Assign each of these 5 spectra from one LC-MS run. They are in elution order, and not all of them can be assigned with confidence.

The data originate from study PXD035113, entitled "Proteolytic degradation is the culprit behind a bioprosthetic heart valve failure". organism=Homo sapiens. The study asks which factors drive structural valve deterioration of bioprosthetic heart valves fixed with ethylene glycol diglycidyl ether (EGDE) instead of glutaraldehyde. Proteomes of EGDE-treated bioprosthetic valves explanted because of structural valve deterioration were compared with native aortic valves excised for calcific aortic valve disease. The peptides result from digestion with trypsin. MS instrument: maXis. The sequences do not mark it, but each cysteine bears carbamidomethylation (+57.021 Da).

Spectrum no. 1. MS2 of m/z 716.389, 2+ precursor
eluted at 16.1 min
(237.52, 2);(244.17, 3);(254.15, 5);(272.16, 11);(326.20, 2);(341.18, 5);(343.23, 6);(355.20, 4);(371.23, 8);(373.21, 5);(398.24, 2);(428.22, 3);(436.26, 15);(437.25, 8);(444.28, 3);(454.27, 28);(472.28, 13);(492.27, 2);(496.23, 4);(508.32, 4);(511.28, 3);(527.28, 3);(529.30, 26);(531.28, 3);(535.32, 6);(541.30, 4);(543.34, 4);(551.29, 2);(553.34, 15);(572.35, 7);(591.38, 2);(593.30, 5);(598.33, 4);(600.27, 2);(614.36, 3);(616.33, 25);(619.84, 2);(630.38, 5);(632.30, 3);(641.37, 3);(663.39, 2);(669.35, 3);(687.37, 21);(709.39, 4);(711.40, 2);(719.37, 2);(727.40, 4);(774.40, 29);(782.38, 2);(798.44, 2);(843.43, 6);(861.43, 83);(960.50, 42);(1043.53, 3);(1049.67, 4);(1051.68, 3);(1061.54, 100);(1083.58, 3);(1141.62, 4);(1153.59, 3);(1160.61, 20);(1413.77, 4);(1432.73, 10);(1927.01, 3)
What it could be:
1. LQM(+15.99)RISAASSVPR (0.90)
Taxon: Homo sapiens | Residues the ladder does not order: L1-I5, A8-S10, P12-R13
What each peak is: 371.23: y3; 616.33: y6; 687.37: y7; 774.40: y8; 1061.54: b10; 1160.61: b11; 598.33: y6-H2O; 669.35: y7-H2O; 527.28: b4-H2O; 727.40: b6-H2O; 798.44: b7-H2O; 1043.53: b10-H2O; 272.16: internal ISA

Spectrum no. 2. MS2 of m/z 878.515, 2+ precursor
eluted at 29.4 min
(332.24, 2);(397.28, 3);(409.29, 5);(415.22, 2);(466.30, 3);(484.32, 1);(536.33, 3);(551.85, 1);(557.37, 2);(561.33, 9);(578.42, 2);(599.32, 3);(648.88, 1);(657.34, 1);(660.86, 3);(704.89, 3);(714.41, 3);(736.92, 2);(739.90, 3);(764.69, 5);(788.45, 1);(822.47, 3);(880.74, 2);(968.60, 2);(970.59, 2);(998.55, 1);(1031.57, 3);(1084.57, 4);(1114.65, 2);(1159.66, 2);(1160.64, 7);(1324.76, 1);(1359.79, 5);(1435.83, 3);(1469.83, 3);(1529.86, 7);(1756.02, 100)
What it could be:
1. LLGLSLAGKDQVETALK (0.99)
Taxon: Homo sapiens | Residues the ladder does not order: A7-G8, K9-D10, Q11-V12, T14-K17
What each peak is: 561.33: y5; 788.45: y7; 1031.57: y9; 1159.66: y11; 736.92: y14^2; 1529.86: y15; 397.28: b4; 484.32: b5; 1324.76: b13; 466.30: b5-H2O; 704.89: b14-NH3^2; 739.90: b15-H2O^2; 1756.02: precursor

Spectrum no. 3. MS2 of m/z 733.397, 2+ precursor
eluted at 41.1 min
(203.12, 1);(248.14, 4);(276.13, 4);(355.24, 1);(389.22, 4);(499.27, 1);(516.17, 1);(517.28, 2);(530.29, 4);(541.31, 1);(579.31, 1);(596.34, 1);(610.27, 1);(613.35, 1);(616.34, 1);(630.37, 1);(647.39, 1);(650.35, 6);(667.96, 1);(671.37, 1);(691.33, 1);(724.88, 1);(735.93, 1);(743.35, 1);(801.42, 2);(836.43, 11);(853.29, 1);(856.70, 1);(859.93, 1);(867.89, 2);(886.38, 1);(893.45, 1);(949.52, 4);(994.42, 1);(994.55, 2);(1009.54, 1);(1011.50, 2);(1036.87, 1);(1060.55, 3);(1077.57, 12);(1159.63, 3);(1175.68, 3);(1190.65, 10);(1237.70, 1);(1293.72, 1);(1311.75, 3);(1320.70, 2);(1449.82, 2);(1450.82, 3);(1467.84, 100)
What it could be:
1. KM(+15.99)ISTWTAVWVK (0.60)
What each peak is: 1077.57: y9; 1190.65: y10; 276.13: b2; 389.22: b3; 1060.55: y9-NH3; 530.29: y9-H2O^2; 248.14: a2; 724.88: precursor-NH3^2

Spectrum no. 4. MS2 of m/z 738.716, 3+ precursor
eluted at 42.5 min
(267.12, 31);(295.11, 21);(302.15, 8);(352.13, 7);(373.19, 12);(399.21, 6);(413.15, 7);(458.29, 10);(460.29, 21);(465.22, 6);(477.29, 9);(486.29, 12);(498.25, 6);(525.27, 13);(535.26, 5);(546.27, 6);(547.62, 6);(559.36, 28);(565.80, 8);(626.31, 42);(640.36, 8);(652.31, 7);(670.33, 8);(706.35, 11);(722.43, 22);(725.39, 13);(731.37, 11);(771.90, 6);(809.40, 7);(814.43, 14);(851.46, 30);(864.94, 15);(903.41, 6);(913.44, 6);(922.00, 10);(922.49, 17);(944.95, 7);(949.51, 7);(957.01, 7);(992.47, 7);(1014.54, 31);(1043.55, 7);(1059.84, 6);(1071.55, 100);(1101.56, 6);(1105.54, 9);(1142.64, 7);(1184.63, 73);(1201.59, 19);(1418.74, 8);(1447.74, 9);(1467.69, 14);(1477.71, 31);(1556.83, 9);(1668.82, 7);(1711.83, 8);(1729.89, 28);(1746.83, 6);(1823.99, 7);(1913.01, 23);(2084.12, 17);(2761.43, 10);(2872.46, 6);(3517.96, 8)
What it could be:
1. MGLALTALNKFEEAVTSYQK (0.90)
Taxon: Homo sapiens | Residues the ladder does not order: M1-L3, A7-K10, F11-E13, S17-K20
What each peak is: 525.27: y4; 626.31: y5; 725.39: y6; 1201.59: y10; 814.43: y14^2; 864.94: y15^2; 1913.01: y17; 957.01: y17^2; 302.15: b3; 373.19: b4; 1418.74: b13; 1142.64: b11-H2O

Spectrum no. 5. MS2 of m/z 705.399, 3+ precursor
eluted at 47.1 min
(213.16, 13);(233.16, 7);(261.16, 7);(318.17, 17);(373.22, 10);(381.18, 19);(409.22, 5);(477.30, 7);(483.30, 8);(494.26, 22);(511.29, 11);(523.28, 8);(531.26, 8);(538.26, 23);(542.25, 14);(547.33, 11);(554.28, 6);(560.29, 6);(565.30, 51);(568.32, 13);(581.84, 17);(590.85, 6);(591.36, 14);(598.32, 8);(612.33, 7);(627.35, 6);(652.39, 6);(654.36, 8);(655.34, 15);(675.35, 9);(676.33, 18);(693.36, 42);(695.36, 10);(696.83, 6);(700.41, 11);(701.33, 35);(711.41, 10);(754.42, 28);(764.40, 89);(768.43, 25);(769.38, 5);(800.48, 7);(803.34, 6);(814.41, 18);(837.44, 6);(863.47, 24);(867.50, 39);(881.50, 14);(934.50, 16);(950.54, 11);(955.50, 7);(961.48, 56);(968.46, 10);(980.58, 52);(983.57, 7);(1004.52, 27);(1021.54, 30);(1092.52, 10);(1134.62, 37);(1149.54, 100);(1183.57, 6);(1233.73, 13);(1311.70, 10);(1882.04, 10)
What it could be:
1. LVIGGAGGELIISAVAQAIM(+15.99)SK (0.99)
Taxon: Homo sapiens | Residues the ladder does not order: L1-V2, I3-E9, M20-K22
What each peak is: 381.18: y3; 494.26: y4; 565.30: y5; 693.36: y6; 764.40: y7; 863.47: y8; 934.50: y9; 1021.54: y10; 1134.62: y11; 213.16: b2; 754.42: b9; 867.50: b10; 980.58: b11; 675.35: y6-H2O; 676.33: y6-NH3; 1004.52: y10-NH3; 1233.73: b14-H2O